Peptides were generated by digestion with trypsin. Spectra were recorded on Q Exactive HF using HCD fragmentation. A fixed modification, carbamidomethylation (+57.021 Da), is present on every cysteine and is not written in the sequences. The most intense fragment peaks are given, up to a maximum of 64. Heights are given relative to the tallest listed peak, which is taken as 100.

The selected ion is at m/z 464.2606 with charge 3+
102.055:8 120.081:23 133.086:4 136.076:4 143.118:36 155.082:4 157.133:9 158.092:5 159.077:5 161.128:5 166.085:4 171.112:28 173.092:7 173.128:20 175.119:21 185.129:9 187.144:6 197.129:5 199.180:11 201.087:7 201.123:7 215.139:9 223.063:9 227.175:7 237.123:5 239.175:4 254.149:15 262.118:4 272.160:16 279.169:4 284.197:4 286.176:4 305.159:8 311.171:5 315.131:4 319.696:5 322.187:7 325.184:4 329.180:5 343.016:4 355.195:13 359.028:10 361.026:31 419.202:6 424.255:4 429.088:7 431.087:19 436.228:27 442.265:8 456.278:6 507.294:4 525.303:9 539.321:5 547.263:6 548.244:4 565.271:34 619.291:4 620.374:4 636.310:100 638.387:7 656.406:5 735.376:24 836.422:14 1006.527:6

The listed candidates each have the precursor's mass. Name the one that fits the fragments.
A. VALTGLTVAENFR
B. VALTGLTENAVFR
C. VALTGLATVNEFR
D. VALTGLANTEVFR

Answer: A
b and y ions matched: 11 for A, 9 for B, 8 for C and 7 for D.

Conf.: 99%
Matched peaks:
102.055 → imm E
120.081 → imm F
143.118 → a(2)+
157.133 → internal AL-CO
158.092 → y(1)-NH3+
159.077 → internal TG
171.112 → b(2)+
173.092 → internal AE-CO
173.128 → internal TV-CO
175.119 → y(1)+
185.129 → internal AL
187.144 → internal LT-CO
197.129 → internal LT-H2O
201.087 → internal AE
201.123 → internal TV
215.139 → internal LT
254.149 → internal LTG-H2O
262.118 → internal NF
272.160 → internal LTG
284.197 → b(3)+
286.176 → internal ALT
305.159 → y(2)-NH3+
315.131 → internal AEN
322.187 → y(2)+
419.202 → y(3)-NH3+
424.255 → b(5)-H2O+
436.228 → y(3)+
442.265 → b(5)+
547.263 → y(4)-H2O+
548.244 → y(4)-NH3+
565.271 → y(4)+
636.310 → y(5)+
638.387 → b(7)-H2O+
735.376 → y(6)+
836.422 → y(7)+
1006.527 → y(9)+